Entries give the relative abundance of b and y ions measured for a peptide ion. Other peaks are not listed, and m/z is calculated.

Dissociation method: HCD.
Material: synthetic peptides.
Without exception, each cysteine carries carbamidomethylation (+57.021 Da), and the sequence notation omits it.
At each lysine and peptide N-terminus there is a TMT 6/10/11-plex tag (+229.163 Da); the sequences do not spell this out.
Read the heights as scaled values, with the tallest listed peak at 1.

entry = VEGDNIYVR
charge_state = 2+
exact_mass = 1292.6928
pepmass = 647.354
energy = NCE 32
664.38,1.00 <y5>
630.33,0.90 <b4>
175.12,0.77 <y1>
857.46,0.77 <b6>
744.37,0.70 <b5>
1020.52,0.50 <b7>
965.47,0.47 <y8>
329.24,0.33 <b1>
836.43,0.33 <y7>
1119.59,0.28 <b8>
458.28,0.27 <b2>
274.19,0.07 <y2>
437.25,0.07 <y3>
550.33,0.05 <y4>
515.30,0.03 <b3>
779.40,0.03 <y6>

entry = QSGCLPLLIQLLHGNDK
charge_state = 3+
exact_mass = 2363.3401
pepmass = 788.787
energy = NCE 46
662.31,1.00 <b4>
775.40,0.94 <b5>
376.28,0.39 <y1>
985.53,0.27 <b7>
358.23,0.25 <b1>
502.28,0.24 <b3>
445.26,0.13 <b2>
799.43,0.10 <y5>
872.45,0.09 <b6>
491.30,0.08 <y2>
605.35,0.08 <y3>
1098.62,0.08 <b8>
400.22,0.04 <y5 2+>
912.51,0.03 <y6>
1211.70,0.01 <b9>

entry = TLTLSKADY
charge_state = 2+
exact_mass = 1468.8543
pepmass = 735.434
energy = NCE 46
331.22,1.00 <b1>
545.35,0.59 <b3>
444.30,0.48 <b2>
658.43,0.26 <b4>
745.47,0.23 <b5>
812.44,0.18 <y5>
182.08,0.11 <y1>
725.40,0.10 <y4>
925.52,0.09 <y6>
551.87,0.08 <b6 2+>
1026.57,0.08 <y7>
587.38,0.05 <b7 2+>
644.90,0.04 <b8 2+>
297.11,0.03 <y2>

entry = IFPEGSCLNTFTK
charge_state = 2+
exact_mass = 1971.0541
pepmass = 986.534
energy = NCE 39
343.25,1.00 <b1>
490.32,0.56 <b2>
376.28,0.31 <y1>
477.32,0.27 <y2>
624.39,0.19 <y3>
725.44,0.14 <y4>
839.48,0.13 <y5>
716.42,0.08 <b4>
1482.75,0.08 <y11>
952.57,0.05 <y6>
1020.50,0.05 <b7>
1256.65,0.05 <y9>
741.88,0.03 <y11 2+>
773.44,0.03 <b5>
860.47,0.03 <b6>
1112.60,0.03 <y7>
1247.63,0.03 <b9>
587.38,0.02 <b3>
815.41,0.02 <y12 2+>
1133.59,0.02 <b8>
1199.63,0.02 <y8>
1629.81,0.02 <y12>
1348.68,0.01 <b10>
1385.69,0.01 <y10>

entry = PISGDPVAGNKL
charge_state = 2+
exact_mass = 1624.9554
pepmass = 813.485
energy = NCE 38
699.39,1.00 <b5>
927.58,0.75 <y7>
440.31,0.24 <b2>
731.46,0.22 <y5>
660.42,0.19 <y4>
527.34,0.13 <b3>
489.36,0.10 <y2>
1186.66,0.10 <y10>
747.94,0.09 <b11 2+>
895.51,0.09 <b7>
603.40,0.06 <y3>
966.55,0.06 <b8>
584.36,0.05 <b4>
1099.63,0.05 <y9>
327.22,0.03 <b1>
830.53,0.03 <y6>
1137.61,0.03 <b10>
1023.57,0.02 <b9>
1042.61,0.02 <y8>
1299.75,0.02 <y11>

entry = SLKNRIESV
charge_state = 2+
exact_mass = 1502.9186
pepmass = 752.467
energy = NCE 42
317.20,1.00 <b1>
650.41,0.64 <b7 2+>
529.35,0.59 <b5 2+>
430.29,0.37 <b2>
693.93,0.30 <b8 2+>
451.30,0.21 <b4 2+>
603.35,0.21 <y5>
901.59,0.21 <b4>
1187.73,0.19 <y8>
585.89,0.16 <b6 2+>
205.12,0.14 <y2>
1074.65,0.12 <y7>
717.39,0.11 <y6>
787.54,0.11 <b3>
537.83,0.09 <y7 2+>
594.37,0.06 <y8 2+>
118.09,0.05 <y1>

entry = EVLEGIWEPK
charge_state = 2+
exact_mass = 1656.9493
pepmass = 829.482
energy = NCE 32
473.33,1.00 <y2>
1185.64,0.41 <b8>
870.51,0.34 <b6>
700.41,0.26 <b4>
788.45,0.24 <y4>
757.43,0.22 <b5>
359.21,0.21 <b1>
458.28,0.21 <b2>
958.56,0.21 <y6>
571.37,0.20 <b3>
1056.59,0.15 <b7>
602.37,0.13 <y3>
1200.68,0.12 <y8>
376.28,0.10 <y1>
1087.60,0.10 <y7>
1299.75,0.07 <y9>
901.53,0.04 <y5>

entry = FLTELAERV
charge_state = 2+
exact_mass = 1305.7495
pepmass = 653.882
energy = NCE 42
720.41,1.00 <b4>
377.24,0.74 <b1>
274.19,0.46 <y2>
833.50,0.38 <b5>
490.32,0.34 <b2>
587.35,0.29 <y5>
591.37,0.27 <b3>
904.53,0.22 <b6>
817.44,0.15 <y7>
930.53,0.14 <y8>
1033.58,0.14 <b7>
595.34,0.10 <b8 2+>
474.27,0.08 <y4>
716.39,0.06 <y6>
403.23,0.05 <y3>
118.09,0.04 <y1>

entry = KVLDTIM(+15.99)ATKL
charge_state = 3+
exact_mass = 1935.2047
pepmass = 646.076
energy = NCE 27
457.81,1.00 <b4 2+>
564.87,0.55 <b6 2+>
638.39,0.42 <b7 2+>
673.91,0.20 <b8 2+>
661.44,0.19 <y4>
808.48,0.18 <y5>
508.33,0.15 <b5 2+>
590.41,0.15 <y3>
1022.61,0.14 <y7>
400.29,0.12 <b3 2+>
489.36,0.11 <y2>
724.43,0.08 <b9 2+>
404.74,0.07 <y5 2+>
343.75,0.05 <b2 2+>
461.29,0.04 <y6 2+>
294.22,0.02 <b1 2+>
921.56,0.02 <y6>
1015.66,0.02 <b5>
1128.74,0.02 <b6>

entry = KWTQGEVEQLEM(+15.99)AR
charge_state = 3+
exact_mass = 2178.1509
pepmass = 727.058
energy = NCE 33
594.84,1.00 <b6 2+>
772.93,0.83 <b9 2+>
708.90,0.78 <b8 2+>
644.38,0.59 <b7 2+>
437.78,0.48 <b3 2+>
501.81,0.45 <b4 2+>
175.12,0.38 <y1>
829.47,0.30 <b10 2+>
893.99,0.27 <b11 2+>
387.26,0.25 <b2 2+>
530.32,0.24 <b5 2+>
294.22,0.23 <b1 2+>
246.16,0.16 <y2>
587.43,0.14 <b1>
393.19,0.13 <y3>
763.38,0.10 <y6>
892.42,0.10 <y7>
522.23,0.07 <y4>
635.32,0.07 <y5>
991.49,0.06 <y8>
1177.55,0.06 <y10>
1188.68,0.05 <b6>
874.56,0.04 <b3>
967.51,0.03 <b12 2+>
1003.03,0.03 <b13 2+>
1287.75,0.02 <b7>
1416.79,0.02 <b8>

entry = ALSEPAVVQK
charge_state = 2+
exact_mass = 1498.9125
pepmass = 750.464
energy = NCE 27
630.37,1.00 <b4>
870.56,0.87 <y6>
414.29,0.39 <b2>
301.21,0.35 <b1>
504.33,0.30 <y2>
603.40,0.30 <y3>
376.28,0.29 <y1>
1086.64,0.24 <y8>
501.32,0.22 <b3>
897.52,0.17 <b7>
996.59,0.13 <b8>
1199.72,0.13 <y9>
798.46,0.11 <b6>
999.60,0.11 <y7>
702.47,0.10 <y4>
1124.65,0.08 <b9>
773.51,0.05 <y5>
727.42,0.04 <b5>
435.78,0.03 <y6 2+>

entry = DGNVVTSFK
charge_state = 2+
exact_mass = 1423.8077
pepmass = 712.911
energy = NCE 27
711.42,1.00 <y4>
714.40,0.90 <b5>
810.49,0.88 <y5>
615.33,0.83 <b4>
345.20,0.62 <b1>
376.28,0.54 <y1>
516.26,0.50 <b3>
1080.63,0.45 <y8>
610.38,0.40 <y3>
815.45,0.28 <b6>
523.34,0.26 <y2>
1049.55,0.24 <b8>
902.48,0.22 <b7>
402.22,0.14 <b2>
909.56,0.14 <y6>
1023.60,0.07 <y7>

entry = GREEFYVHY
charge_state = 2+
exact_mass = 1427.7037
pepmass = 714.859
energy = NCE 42
351.19,1.00 <b4 2+>
319.14,0.80 <y2>
701.38,0.80 <b4>
1011.51,0.67 <b6>
848.45,0.57 <b5>
506.26,0.40 <b6 2+>
424.73,0.37 <b5 2+>
443.29,0.27 <b2>
572.34,0.20 <b3>
287.19,0.10 <b1>
1110.58,0.10 <b7>
182.08,0.05 <y1>
418.21,0.03 <y3>